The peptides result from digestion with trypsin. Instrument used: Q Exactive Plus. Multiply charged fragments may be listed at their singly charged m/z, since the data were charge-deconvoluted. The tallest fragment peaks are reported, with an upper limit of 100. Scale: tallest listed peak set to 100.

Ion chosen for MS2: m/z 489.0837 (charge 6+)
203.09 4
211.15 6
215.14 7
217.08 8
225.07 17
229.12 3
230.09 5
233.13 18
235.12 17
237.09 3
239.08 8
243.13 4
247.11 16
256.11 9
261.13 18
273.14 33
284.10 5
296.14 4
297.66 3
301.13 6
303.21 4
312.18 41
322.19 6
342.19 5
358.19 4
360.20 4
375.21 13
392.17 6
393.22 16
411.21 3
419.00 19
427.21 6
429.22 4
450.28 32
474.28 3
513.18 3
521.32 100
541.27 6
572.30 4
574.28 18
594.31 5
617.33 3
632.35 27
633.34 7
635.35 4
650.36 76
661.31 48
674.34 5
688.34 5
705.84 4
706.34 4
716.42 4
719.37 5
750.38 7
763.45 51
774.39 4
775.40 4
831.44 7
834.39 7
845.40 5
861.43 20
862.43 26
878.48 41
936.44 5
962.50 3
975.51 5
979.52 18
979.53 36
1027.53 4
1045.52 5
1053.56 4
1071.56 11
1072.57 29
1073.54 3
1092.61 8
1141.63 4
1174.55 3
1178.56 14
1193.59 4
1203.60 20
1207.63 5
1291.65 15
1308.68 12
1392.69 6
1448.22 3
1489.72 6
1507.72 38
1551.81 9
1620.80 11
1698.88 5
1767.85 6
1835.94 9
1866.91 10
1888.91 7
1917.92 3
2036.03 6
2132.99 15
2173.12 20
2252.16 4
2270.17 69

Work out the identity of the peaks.
y4 (521.32), y5 (650.36), y19 (2270.17), y6 (763.45), y7 (878.48), a2 (273.14), y3 (450.28), y5-H2O (632.35), y18 (2173.12), int. M(ox)I-CO (233.13), y8 (979.52), int. M(ox)I (261.13), int. PH (235.12), int. VM(ox) (247.11), y11-NH3 (1291.65), y11 (1308.68), y13 (1551.81), y15 (1835.94), int. TD (217.08), y9 (1092.61), y5-NH3 (633.34), int. IT (215.14), b2 (301.13), b13^3 (541.27), int. IP (211.15), y14 (1698.88), b2-NH3 (284.10), y10 (1207.63), y2 (303.21), int. PHVTH (572.30), y19-H2O (2252.16), int. VM(ox)I (360.20), int. LE (243.13), int. DI (229.12), b10^3 (411.21), y8-NH3 (962.50)

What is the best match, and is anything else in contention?
* NWVM(ox)IPHVTHFDKTDITDLEAFRK	0.99